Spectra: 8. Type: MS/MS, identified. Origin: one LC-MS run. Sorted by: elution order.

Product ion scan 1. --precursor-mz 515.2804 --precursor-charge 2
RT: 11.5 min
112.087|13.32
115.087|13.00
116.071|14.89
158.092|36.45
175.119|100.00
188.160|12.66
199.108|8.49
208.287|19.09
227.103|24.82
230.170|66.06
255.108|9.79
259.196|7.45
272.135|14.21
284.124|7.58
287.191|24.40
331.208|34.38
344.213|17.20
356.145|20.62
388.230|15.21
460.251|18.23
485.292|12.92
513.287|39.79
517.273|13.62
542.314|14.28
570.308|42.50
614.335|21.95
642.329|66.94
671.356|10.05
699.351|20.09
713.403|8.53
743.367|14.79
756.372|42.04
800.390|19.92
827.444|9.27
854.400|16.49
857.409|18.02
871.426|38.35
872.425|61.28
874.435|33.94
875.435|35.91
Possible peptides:
#1 (tmt)-GGPEEGVR (0.95)
#2 (tmt)-GPEEVNR (0.05)
Assignments (first sequence): 112.087 (imm. R-NH3), 158.092 (y1-NH3), 175.119 (y1), 230.170 (tag ion), 259.196 (a1), 284.124 (internal-GPE), 287.191 (b1), 331.208 (y3), 344.213 (b2), 356.145 (internal-PEE), 460.251 (y4), 542.314 (a4), 570.308 (b4), 671.356 (a5), 699.351 (b5), 743.367 (y7), 756.372 (b6)

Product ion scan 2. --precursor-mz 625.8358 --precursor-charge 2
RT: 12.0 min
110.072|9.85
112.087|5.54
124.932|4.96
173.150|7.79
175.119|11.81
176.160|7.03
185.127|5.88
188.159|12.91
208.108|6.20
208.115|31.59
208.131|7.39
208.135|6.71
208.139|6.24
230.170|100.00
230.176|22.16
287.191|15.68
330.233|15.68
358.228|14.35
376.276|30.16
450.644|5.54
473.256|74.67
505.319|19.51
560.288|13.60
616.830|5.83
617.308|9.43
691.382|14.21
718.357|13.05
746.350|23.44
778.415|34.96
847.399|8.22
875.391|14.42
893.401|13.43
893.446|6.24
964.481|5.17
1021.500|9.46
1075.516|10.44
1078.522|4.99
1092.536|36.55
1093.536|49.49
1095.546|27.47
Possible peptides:
#1 (tmt)-GADSGEEK(tmt) (0.99)
Assignments: 230.170 (tag ion), 287.191 (b1), 330.233 (a2), 358.228 (b2), 376.276 (y1), 473.256 (b3), 505.319 (y2), 560.288 (b4), 616.830 (p-H2O++), 617.308 (b5), 691.382 (y4), 718.357 (a6), 746.350 (b6), 778.415 (y5), 847.399 (a7), 875.391 (b7), 893.446 (y6), 964.481 (y7)

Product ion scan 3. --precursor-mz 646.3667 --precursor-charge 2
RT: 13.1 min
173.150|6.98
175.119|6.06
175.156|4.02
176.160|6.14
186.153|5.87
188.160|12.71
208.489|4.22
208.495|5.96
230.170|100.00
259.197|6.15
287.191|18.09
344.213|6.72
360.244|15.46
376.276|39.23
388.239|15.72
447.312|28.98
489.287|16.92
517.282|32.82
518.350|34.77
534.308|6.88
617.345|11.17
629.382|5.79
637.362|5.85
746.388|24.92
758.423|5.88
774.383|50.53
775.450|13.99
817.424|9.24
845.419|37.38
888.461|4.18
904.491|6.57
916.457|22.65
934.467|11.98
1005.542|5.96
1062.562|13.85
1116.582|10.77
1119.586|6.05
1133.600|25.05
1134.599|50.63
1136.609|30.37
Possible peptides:
#1 (tmt)-GTEQEAAK(tmt) (0.99)
Assignments: 230.170 (tag ion), 259.197 (a1), 287.191 (b1), 360.244 (a2), 376.276 (y1), 388.239 (b2), 447.312 (y2), 489.287 (a3), 517.282 (b3), 518.350 (y3), 629.382 (y4-H2O), 637.362 (p-H2O++), 746.388 (a5), 758.423 (y5-NH3), 774.383 (b5), 775.450 (y5), 817.424 (a6), 845.419 (b6), 888.461 (a7), 904.491 (y6), 916.457 (b7), 1005.542 (y7)

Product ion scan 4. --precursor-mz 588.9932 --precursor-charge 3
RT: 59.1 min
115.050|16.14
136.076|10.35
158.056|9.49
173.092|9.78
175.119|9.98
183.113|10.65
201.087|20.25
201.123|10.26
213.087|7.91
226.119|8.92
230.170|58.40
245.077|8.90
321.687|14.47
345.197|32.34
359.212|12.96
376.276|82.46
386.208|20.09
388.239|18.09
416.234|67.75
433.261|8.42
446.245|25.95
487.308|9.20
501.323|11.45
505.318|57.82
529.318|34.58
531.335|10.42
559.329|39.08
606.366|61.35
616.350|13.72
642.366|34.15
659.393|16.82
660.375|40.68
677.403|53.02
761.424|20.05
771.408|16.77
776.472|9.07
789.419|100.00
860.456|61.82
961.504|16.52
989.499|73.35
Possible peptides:
#1 (tmt)-ESLTEAEVATEK(tmt) (0.99)
Assignments: 173.092 (internal-AT), 183.113 (internal-SL-H2O), 201.087 (internal-EA), 201.123 (internal-SL), 230.170 (tag ion), 359.212 (b1), 376.276 (y1), 446.245 (b2), 487.308 (y2-H2O), 505.318 (y2), 531.335 (a3), 559.329 (b3), 606.366 (y3), 642.366 (b4-H2O), 659.393 (y4-H2O), 660.375 (b4), 677.403 (y4), 761.424 (a5), 771.408 (b5-H2O), 776.472 (y5), 789.419 (b5), 860.456 (b6), 961.504 (a7), 989.499 (b7)

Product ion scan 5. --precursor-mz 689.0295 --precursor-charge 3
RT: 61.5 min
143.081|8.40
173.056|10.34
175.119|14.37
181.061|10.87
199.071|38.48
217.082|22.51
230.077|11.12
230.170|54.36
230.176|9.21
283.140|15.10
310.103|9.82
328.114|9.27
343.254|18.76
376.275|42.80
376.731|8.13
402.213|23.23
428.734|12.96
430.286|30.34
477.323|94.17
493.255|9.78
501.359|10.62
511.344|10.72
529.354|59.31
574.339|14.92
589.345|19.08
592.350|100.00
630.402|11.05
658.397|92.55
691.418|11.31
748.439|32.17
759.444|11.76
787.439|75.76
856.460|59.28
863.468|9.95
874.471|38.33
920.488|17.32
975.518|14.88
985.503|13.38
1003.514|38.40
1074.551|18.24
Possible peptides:
#1 (tmt)-LSVEESEAAGDGVDTK(tmt) (0.99)
Assignments: 143.081 (internal-AA), 173.056 (internal-GD), 199.071 (internal-ES-H2O), 217.082 (internal-ES), 230.077 (internal-GDG), 230.170 (tag ion), 343.254 (b1), 376.275 (y1), 430.286 (b2), 477.323 (y2), 501.359 (a3), 511.344 (b3-H2O), 529.354 (b3), 574.339 (y3-H2O), 592.350 (y3), 630.402 (a4), 658.397 (b4), 691.418 (y4), 748.439 (y5), 759.444 (a5), 787.439 (b5), 856.460 (b6-H2O), 863.468 (y6), 874.471 (b6), 920.488 (y7), 975.518 (a7), 985.503 (b7-H2O), 1003.514 (b7), 1074.551 (b8)

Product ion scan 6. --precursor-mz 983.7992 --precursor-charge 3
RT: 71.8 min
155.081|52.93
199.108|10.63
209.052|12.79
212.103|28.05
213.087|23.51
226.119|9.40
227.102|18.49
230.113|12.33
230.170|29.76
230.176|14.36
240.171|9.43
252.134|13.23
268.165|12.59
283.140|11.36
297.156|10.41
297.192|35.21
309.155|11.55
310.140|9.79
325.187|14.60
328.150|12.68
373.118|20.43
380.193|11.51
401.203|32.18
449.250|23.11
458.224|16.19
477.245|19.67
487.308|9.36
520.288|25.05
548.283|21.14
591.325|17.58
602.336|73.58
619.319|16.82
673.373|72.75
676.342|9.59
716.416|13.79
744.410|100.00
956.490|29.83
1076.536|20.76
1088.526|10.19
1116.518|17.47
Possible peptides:
#1 (tmt)-VSADAAPDC(cam)PETSNQTPPGPGAAAGPGID (0.90)
Assignments: 155.081 (internal-PG), 199.108 (internal-TP), 212.103 (internal-GPG), 213.087 (internal-PD), 226.119 (internal-PGA), 227.102 (internal-PE), 230.113 (internal-QT), 230.170 (tag ion), 252.134 (internal-PPG), 268.165 (internal-PGI), 283.140 (internal-GPGA), 297.156 (internal-PGAA), 309.155 (internal-PGPG), 310.140 (internal-PET-H2O), 325.187 (internal-GPGI), 328.150 (internal-PET), 373.118 (internal-PDC(cam)), 380.193 (internal-PGPGA), 401.203 (y4), 458.224 (y5), 477.245 (internal-PPGPGA), 487.308 (b3), 602.336 (b4), 673.373 (b5), 716.416 (a6), 744.410 (b6), 956.490 (b8), 1076.536 (y13), 1088.526 (a9), 1116.518 (b9)

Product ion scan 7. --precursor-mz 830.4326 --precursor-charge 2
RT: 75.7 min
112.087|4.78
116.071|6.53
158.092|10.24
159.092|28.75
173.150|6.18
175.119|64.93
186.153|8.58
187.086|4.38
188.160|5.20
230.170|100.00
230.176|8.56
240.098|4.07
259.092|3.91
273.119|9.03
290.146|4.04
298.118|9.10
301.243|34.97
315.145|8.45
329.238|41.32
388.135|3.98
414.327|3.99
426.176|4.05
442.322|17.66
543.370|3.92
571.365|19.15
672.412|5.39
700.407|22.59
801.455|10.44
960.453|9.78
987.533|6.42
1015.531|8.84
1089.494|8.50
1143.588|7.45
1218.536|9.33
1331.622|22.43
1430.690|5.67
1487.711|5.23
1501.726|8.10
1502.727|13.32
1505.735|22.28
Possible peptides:
#1 (tmt)-VIEEEWQQVDR (0.99)
Assignments: 112.087 (imm. R-NH3), 158.092 (y1-NH3), 159.092 (imm. W), 175.119 (y1), 230.170 (tag ion), 259.092 (internal-EE), 273.119 (y2-NH3), 290.146 (y2), 301.243 (a1), 315.145 (internal-WQ), 329.238 (b1), 388.135 (internal-EEE), 414.327 (a2), 442.322 (b2), 543.370 (a3), 571.365 (b3), 672.412 (a4), 700.407 (b4), 960.453 (y7), 987.533 (a6), 1015.531 (b6), 1089.494 (y8), 1143.588 (b7), 1218.536 (y9), 1331.622 (y10)

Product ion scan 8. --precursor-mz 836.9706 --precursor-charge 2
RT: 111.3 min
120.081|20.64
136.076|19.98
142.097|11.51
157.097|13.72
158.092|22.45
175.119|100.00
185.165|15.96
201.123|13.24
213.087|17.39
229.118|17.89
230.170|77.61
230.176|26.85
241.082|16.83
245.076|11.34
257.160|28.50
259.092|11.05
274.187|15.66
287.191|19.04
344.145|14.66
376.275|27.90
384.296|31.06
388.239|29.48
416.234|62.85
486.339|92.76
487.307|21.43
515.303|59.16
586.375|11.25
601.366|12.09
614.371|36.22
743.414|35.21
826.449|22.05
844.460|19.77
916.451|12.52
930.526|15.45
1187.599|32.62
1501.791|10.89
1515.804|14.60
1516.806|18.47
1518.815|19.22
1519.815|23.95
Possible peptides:
#1 (tmt)-GEVVETVEDVIVR (0.99)
Assignments: 158.092 (y1-NH3), 175.119 (y1), 201.123 (internal-TV), 229.118 (internal-EV), 230.170 (tag ion), 245.076 (internal-ED), 257.160 (y2-NH3), 274.187 (y2), 287.191 (b1), 344.145 (internal-VED), 388.239 (a2), 416.234 (b2), 486.339 (y4), 487.307 (a3), 515.303 (b3), 586.375 (a4), 601.366 (y5), 614.371 (b4), 743.414 (b5), 826.449 (b6-H2O), 844.460 (b6), 930.526 (y8), 1187.599 (b9)

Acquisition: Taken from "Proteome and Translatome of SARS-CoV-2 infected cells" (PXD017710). The specimen is from Homo sapiens. Human cells were infected with SARS-CoV-2 and their proteome and translatome were profiled at 2, 6, 10 and 24 hours after infection. Samples were multiplexed with TMT labelling, with a bridge channel of control sample, and the pooled multiplex was fractionated by high-pH reversed-phase chromatography. Sample details: run type: fraction series; material: cells; fraction: 1. The digest was prepared with trypsin. Fragmentation by HCD; spectra measured on Q Exactive HF.